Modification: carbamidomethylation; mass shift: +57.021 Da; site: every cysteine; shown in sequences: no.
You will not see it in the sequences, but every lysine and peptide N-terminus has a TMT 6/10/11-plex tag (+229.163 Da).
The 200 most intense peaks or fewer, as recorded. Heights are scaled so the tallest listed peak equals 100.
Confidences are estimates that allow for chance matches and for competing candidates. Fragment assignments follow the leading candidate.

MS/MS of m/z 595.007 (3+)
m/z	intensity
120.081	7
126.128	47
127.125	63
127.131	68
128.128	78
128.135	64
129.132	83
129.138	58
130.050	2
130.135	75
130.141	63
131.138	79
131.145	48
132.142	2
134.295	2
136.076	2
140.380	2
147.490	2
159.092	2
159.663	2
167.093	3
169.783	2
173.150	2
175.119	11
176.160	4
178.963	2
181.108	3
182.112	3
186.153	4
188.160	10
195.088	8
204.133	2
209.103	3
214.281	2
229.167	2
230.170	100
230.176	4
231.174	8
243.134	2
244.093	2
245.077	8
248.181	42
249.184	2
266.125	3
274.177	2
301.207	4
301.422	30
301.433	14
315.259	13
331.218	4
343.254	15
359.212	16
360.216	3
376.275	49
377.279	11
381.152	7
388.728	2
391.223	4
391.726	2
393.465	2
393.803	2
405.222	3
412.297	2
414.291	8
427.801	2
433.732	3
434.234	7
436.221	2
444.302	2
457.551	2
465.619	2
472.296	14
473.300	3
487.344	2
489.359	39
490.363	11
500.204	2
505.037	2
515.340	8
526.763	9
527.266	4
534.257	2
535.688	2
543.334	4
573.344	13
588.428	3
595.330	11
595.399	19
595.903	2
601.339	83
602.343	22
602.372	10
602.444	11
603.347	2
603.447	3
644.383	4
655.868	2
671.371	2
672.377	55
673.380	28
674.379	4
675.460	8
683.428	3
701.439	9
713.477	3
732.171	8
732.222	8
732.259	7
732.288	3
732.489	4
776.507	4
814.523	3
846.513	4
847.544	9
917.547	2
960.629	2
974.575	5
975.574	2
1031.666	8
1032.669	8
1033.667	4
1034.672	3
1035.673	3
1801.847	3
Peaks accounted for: 230.170 cleaved tag, 129.132 reporter, 601.339 b3, 131.138 reporter, 128.128 reporter, 130.135 reporter, 127.131 reporter, 128.135 reporter, 130.141 reporter, 127.125 reporter, 129.138 reporter, 672.377 b4, 376.275 y1, 131.145 reporter, 126.128 reporter, 489.359 y2, 673.380 b4 isotope, 602.343 b3 isotope, 359.212 b1, 472.296 b2, 573.344 a3, 602.444 y3, 377.279 y1 isotope, 490.363 y2 isotope, 526.763 b8^2, 231.174 cleaved tag isotope, 381.152 internal HGAD, 974.575 y7, 674.379 b4 2nd isotope, 644.383 a4, 331.218 a1, 527.266 b8^2 isotope, 846.513 y5, 603.447 y3 isotope, 266.125 internal AHG, 473.300 b2 isotope, 433.732 b6^2, 405.222 b5^2, 713.477 y4-H2O, 360.216 b1 isotope, 444.302 a2, 917.547 y6, 244.093 internal GAD, 603.347 b3 2nd isotope, 975.574 y7 isotope, 132.142 reporter isotope
Best match: ELQ(+0.98)AHGADELLK (0.99)
Mods: deamidation on Q3
Formula: C73[13C]8H133N17[15N]2O25
Calculated mass: 1781.9929 Da
Matched intensity: 75%
Bonds covered: 11 of 11
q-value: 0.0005

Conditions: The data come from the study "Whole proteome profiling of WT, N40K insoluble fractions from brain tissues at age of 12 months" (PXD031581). Organism(s): Mus musculus. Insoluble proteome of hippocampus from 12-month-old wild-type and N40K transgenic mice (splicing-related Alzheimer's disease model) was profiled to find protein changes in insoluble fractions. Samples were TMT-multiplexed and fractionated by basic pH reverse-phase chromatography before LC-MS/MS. Sample conditions: run type: fraction series; material: hippocampus; time: 12 months of age; extract: RIPA-insoluble fraction (8 M urea, 2% SDS); tmt mix: wild type and N40K transgenic; fraction: 28. The protein sample was treated with trypsin for digestion. These are HCD spectra acquired on Q Exactive HF.